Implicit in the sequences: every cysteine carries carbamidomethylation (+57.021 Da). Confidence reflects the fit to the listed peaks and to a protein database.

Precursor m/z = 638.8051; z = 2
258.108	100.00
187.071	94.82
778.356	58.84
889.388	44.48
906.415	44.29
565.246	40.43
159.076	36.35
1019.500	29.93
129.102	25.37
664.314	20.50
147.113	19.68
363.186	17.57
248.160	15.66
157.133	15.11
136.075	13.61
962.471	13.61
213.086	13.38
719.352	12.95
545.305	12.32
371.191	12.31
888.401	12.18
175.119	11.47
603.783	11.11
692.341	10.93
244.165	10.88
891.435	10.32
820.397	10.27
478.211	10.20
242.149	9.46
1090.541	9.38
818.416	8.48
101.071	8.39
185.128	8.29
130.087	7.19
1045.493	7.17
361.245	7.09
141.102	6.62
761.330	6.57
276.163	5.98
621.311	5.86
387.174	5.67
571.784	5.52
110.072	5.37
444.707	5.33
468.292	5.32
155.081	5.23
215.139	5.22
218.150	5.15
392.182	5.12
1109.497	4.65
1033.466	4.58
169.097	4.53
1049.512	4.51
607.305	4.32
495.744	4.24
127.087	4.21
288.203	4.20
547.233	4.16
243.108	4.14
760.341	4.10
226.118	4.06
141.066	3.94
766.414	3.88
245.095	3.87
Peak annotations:
147.113: y1
363.186: y3
478.211: y4
565.246: y5
664.314: y6
778.356: y7
906.415: y8
1019.500: y9
1090.541: y10
187.071: b2
258.108: b3
371.191: b4
129.102: y1-H2O
130.087: y1-NH3
547.233: y5-H2O
760.341: y7-H2O
761.330: y7-NH3
888.401: y8-H2O
889.388: y8-NH3
444.707: y8-H2O^2
159.076: a2
157.133: internal AL-CO
185.128: internal AL
242.149: internal LQ
243.108: internal QN
101.071: imm. Q
Top hit: DAALQNVSDSEK
Probability: 99%
Mods: none
Theoretical neutral mass: 1275.5943 Da
Share of listed intensity explained: 70%
Bond coverage: 9 of 11
Protein: Periplakin (Ppl, Q9R269)
Location: 69-80
Organism: Mus musculus
Precursor neutral mass: 1275.596 Da
Order taken from the database: D1-A2, S10-E11
Looks chimeric with: APM[+15.9949]AAQGMVETR (2+), giving b2 169.097, y1 175.119, y6 692.341, y7 820.397, y8 891.435, y9 962.471

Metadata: The biological material was derived from Mus musculus. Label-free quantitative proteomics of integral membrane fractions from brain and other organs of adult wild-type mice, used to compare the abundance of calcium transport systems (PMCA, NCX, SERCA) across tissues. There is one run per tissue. Cleaved with trypsin.